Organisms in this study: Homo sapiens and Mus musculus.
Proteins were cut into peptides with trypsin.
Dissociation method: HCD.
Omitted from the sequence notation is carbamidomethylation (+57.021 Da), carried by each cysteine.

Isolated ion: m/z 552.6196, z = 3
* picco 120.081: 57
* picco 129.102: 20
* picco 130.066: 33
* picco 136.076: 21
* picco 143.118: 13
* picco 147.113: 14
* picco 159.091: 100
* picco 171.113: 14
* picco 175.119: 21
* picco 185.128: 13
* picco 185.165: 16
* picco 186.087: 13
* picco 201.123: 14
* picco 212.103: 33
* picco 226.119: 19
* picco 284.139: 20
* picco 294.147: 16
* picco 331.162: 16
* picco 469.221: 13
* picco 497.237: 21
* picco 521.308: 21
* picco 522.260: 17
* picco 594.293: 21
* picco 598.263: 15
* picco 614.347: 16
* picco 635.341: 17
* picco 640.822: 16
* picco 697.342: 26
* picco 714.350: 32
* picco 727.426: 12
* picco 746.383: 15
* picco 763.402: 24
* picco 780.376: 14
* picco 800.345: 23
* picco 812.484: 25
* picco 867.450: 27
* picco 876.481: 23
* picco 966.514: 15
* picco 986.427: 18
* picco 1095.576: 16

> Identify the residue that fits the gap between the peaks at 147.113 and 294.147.
The step is 147.034; methionine (M) with oxidation has residue mass 147.035 and matches it.

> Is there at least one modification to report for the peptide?
Yes. Modification(s): oxidation on M13.

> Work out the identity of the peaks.
147.113 = y1, 294.147 = y2, 522.260 = y4, 635.341 = y5, 763.402 = y6, 876.481 = y7, 171.113 = b2, 497.237 = b5, 594.293 = b6, 780.376 = b7, 129.102 = y1-H2O, 746.383 = y6-NH3, 812.484 = y7-CH4SO, 143.118 = a2, 159.091 = immonium W

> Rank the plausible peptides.
IGDPNPWLQIDLM[+15.9949]K (prob. 0.99)

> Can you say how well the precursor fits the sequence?
Theoretical m/z 552.6202; mass error -1.2 ppm.

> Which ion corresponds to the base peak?
For m/z 159.091, the assignment is immonium W: the immonium ion of tryptophan.

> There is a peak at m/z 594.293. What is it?
At m/z 594.293: b6, corresponding to the first 6 residues (IGDPNP), charge 1+.